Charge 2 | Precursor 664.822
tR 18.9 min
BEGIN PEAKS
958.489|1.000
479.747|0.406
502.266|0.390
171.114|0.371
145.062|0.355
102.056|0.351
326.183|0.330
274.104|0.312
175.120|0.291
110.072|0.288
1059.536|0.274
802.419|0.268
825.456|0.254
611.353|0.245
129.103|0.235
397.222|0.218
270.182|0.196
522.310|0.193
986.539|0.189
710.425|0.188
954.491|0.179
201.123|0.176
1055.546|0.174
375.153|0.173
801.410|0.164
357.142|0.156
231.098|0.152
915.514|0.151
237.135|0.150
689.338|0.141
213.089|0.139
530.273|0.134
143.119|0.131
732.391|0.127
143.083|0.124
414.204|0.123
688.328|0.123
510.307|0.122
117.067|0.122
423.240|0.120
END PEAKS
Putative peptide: SGETEDVTLAHVA (0.99)
Modified residues: none | Elemental formula: C55H89N15O23 | Calculated monoisotopic mass: 1327.6256 Da | From protein: Enolase (eno, A0A8S0W6A8) | Residues: 367-379 | Organism: Acididesulfobacillus acetoxydans | Measured neutral mass: 1327.629 Da | Peptide ends: one end was not made by the enzyme | Residues the ladder does not order: S1-G2, H11-A13
Peaks accounted for:
imm. E: 102.056
imm. H: 110.072
a_2: 117.067
b_2: 145.062
y_2-H2O: 171.114
b_3: 274.104
y_3: 326.183
b_4-H2O: 357.142
b_4: 375.153
y_4: 397.222
int. TLAH: 423.240
y_5: 510.307
y_6: 611.353
y_7: 710.425
y_8: 825.456
y_9: 954.491
y_10: 1055.546

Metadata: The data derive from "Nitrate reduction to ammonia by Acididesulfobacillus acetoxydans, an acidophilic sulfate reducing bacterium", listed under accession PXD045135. Origin (species): Acididesulfobacillus acetoxydans. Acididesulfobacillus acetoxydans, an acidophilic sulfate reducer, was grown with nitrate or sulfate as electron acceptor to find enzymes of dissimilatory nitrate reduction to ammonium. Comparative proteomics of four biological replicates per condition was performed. The digestion used trypsin. Spectra were recorded on Orbitrap Exploris 480 using HCD fragmentation.